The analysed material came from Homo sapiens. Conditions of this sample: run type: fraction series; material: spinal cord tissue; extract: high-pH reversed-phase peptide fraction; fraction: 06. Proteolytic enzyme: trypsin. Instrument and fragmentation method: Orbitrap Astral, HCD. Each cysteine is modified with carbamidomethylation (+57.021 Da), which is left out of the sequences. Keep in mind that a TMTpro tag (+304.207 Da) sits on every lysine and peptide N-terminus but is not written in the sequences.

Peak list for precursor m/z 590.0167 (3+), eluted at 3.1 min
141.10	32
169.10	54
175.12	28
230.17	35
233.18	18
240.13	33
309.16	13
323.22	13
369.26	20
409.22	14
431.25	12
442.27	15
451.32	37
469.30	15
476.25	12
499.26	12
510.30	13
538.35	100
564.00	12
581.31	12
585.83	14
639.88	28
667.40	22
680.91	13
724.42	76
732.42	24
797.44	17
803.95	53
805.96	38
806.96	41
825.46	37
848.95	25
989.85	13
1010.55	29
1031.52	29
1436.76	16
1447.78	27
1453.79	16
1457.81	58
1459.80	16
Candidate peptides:
  KAENQVLAMR	0.55
Measured neutral mass: 1767.028 Da
Ion assignments: 175.12 y1 | 1031.52 y9 | 369.26 b1++ | 469.30 b3++ | 639.88 b6++